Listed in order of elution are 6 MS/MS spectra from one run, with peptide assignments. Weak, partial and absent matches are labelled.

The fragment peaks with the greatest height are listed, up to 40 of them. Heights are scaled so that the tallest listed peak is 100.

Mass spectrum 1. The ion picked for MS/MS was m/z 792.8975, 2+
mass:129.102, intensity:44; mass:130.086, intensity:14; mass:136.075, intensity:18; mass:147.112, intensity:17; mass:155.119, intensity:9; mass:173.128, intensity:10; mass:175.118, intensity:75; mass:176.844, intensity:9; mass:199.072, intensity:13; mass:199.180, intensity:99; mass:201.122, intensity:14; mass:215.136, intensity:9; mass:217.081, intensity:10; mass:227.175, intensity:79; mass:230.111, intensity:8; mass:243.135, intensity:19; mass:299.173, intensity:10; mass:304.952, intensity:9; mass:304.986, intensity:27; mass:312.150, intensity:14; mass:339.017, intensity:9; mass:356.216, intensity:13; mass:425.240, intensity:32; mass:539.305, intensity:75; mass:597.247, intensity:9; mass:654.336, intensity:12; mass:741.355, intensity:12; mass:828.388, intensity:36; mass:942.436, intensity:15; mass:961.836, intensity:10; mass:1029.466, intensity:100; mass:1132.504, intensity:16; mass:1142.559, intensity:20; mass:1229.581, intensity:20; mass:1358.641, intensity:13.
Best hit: LLESISNSSN(+0.98)NIHR 0.95
Precursor error: -6.2 ppm | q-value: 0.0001
What each peak is: 173.128: SI-CO internal, 175.118: y1, 199.072: ES-H2O internal, 199.180: a2, 201.122: SI internal, 215.136: LE-CO internal, 217.081: ES internal, 227.175: b2, 243.135: LE internal, 356.216: b3, 425.240: b4-H2O, 539.305: y4, 654.336: y5, 741.355: y6, 828.388: y7, 942.436: y8, 1029.466: y9, 1142.559: y10, 1229.581: y11, 1358.641: y12

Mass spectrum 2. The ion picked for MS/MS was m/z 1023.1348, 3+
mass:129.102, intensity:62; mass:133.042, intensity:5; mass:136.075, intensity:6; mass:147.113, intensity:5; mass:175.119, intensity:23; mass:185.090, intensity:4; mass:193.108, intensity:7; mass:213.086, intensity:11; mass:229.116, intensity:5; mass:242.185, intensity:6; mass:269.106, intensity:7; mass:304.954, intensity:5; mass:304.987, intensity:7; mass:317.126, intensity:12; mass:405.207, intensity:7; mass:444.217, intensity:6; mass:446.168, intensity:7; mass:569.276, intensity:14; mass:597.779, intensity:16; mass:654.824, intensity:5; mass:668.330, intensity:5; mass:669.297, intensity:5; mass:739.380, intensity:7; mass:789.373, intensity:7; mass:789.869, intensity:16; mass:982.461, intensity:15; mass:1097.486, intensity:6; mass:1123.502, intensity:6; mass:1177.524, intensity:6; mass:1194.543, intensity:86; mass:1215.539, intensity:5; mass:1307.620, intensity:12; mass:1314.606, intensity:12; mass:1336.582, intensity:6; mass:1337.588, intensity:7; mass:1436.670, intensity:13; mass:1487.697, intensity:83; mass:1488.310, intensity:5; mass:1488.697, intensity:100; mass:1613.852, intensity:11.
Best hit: AESRPLGEQC(+57.02)SVC(+57.02)GVELPDNEAVEQHR at M+1 0.90
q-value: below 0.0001
What each peak is: 133.042: imm(C(cam)), 175.119: y1, 317.126: VC(+57.02)G internal, 444.217: b4, 446.168: C(+57.02)GVE internal, 569.276: y4, 597.779: y10++, 739.380: y6, 982.461: y8, 1097.486: y9, 1177.524: y10-NH3, 1194.543: y10, 1215.539: b11, 1307.620: y11, 1314.606: b12, 1436.670: y12

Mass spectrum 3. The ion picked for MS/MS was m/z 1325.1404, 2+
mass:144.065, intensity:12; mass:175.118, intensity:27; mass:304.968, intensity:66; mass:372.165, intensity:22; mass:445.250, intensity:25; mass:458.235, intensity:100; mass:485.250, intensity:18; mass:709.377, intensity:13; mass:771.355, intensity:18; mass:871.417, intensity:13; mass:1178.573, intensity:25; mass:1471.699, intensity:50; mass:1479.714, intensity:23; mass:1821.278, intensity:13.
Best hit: FSHLAADTIVN(+0.98)GAATSHLAPTDPADR 0.60
What each peak is: 175.118: y1, 372.165: b3, 458.235: y4, 485.250: b4, 771.355: y7, 1479.714: y15

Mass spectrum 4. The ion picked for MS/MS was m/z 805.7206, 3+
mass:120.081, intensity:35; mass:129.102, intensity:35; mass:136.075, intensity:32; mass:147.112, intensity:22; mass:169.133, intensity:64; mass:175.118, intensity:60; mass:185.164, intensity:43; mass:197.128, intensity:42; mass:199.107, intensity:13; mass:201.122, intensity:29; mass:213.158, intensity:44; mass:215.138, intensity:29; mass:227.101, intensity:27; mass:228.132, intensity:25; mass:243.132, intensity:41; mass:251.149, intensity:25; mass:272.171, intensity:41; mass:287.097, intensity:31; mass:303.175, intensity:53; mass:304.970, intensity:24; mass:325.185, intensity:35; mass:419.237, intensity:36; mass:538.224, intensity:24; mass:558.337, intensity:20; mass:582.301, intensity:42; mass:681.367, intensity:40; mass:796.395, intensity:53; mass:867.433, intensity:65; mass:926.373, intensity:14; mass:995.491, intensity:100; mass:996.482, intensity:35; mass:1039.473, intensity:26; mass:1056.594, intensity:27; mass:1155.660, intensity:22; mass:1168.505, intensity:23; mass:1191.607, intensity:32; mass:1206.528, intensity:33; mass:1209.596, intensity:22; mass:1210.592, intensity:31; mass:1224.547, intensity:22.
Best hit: LDDGHLN(+0.98)NSLGSPVQADVYFPR 0.45; else LDDGHLNN(+0.98)SLGSPVQADVYFPR 0.40
Positional isomers that this scan does not fully resolve.
What each peak is under the best match: 120.081: imm(F), 136.075: imm(Y), 169.133: PV-CO internal, 175.118: y1, 197.128: PV internal, 201.122: a2, 228.132: VQ internal, 251.149: HL internal, 272.171: y2, 325.185: PVQ internal, 419.237: y3, 538.224: b5, 582.301: y4, 681.367: y5, 796.395: y6, 867.433: y7, 995.491: y8, 1191.607: y10, 1206.528: b12-H2O, 1224.547: b12

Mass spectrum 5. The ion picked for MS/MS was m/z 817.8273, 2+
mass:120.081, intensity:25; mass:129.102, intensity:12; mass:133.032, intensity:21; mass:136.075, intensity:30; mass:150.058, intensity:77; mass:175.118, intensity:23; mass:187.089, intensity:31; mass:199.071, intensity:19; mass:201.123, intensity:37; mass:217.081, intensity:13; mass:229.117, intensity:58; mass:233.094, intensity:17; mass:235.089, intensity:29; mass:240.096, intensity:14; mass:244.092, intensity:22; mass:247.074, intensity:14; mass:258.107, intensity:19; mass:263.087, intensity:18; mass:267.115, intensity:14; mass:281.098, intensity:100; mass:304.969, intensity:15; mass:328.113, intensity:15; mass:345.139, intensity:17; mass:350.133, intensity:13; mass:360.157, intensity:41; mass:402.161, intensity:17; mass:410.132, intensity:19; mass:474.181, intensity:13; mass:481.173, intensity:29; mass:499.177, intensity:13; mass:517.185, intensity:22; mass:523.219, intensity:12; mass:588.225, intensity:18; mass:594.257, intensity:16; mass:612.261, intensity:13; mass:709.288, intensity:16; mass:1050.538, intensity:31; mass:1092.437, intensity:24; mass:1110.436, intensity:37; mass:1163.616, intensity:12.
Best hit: IDMYADGTQDLMMM 0.99
Precursor error: -5.9 ppm | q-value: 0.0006 | Peptide ends: one end was not made by the enzyme
What each peak is: 136.075: imm(Y), 150.058: y1, 201.123: a2, 229.117: b2, 244.092: QD internal, 247.074: DM internal, 263.087: y2-H2O, 281.098: y2, 345.139: TQD internal, 350.133: YAD internal, 360.157: b3, 402.161: DGTQ internal, 481.173: DMYA internal, 523.219: b4, 594.257: b5, 709.288: b6, 1110.436: b10

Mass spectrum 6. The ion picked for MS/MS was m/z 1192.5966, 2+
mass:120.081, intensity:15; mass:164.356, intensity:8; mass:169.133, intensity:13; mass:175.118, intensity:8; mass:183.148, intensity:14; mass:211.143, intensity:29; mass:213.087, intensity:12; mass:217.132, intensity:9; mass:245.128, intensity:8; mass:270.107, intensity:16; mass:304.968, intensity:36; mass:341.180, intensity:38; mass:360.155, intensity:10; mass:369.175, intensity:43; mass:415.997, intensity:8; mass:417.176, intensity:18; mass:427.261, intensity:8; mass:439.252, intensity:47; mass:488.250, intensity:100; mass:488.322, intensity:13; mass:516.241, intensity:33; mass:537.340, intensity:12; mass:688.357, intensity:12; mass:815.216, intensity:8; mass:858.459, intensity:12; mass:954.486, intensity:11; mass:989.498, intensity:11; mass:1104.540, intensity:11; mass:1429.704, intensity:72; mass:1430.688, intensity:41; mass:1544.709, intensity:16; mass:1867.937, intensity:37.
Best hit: FPDGVPLLDPIDDMGIQDQGLK at M+1 0.90
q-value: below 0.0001
What each peak is: 120.081: imm(F), 217.132: a2, 245.128: b2, 270.107: PDG internal, 360.155: b3, 369.175: PDGV internal, 417.176: b4, 427.261: y4-H2O, 439.252: PLLD internal, 488.250: a5, 516.241: b5, 688.357: y6, 858.459: y8, 954.486: b9, 989.498: y9, 1104.540: y10, 1429.704: y13, 1544.709: y14, 1867.937: y17

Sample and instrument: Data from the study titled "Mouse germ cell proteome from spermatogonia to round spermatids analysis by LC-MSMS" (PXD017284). Species sampled: Mus musculus. Sample details: material: male germ cells; fraction: fraction 1. enzyme=trypsin. Instrument: Q Exactive HF (fragmentation by HCD).